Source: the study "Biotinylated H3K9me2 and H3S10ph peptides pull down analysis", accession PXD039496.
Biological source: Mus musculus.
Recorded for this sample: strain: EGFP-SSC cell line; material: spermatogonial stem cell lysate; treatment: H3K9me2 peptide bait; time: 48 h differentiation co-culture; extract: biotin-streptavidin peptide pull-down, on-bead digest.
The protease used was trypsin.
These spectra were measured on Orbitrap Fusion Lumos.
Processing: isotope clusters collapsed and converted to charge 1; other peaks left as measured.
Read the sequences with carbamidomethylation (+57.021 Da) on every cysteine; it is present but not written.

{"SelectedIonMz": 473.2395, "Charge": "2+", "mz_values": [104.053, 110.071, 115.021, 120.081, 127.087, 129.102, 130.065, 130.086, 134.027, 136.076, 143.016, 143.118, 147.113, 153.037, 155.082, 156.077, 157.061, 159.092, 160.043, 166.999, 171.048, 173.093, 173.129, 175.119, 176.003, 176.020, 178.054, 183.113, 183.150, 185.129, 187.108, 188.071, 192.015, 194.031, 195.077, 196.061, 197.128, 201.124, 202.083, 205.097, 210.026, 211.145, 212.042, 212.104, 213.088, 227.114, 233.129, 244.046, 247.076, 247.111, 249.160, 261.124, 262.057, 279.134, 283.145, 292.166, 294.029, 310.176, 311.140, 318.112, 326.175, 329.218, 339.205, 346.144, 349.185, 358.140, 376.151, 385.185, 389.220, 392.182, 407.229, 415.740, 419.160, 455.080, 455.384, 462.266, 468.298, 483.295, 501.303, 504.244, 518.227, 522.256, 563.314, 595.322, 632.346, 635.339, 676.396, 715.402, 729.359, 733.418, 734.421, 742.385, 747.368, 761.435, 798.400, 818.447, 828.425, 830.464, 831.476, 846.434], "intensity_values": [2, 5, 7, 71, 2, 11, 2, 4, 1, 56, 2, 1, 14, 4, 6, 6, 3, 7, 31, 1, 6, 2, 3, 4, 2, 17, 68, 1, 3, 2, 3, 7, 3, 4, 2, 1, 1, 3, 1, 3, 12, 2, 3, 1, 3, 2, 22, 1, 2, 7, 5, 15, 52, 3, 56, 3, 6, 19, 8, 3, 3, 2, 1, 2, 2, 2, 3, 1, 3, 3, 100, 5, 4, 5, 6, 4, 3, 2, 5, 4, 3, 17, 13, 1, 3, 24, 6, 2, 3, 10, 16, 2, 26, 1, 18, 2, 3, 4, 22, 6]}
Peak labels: 120.08 immonium F, 129.10 y1-H2O, 130.09 y1-NH3, 136.08 immonium Y, 147.11 y1, 213.09 int. DP, 233.13 int. PY-CO, 261.12 int. PY, 283.15 a2, 292.17 y2-H2O, 310.18 y2, 311.14 b2, 376.15 int. DPY, 389.22 y3-H2O, 392.18 int. YID, 407.23 y3, 504.24 y4-H2O, 522.26 y4, 635.34 y5, 798.40 y6
Best match: FYIDPYK (confidence 99%)
Modifications: none
Chemical formula: C48H64N8O12
Calculated monoisotopic mass: 944.4644 Da
Error: +0.1 ppm
Matched intensity: 48%
Bond coverage: 6 of 6
Protein: H/ACA ribonucleoprotein complex subunit 1 (Gar1, Q9CY66)
Position in protein: 155-161
Taxon: Mus musculus
Neutral mass: 944.464 Da
Order not fixed by the main ion series: none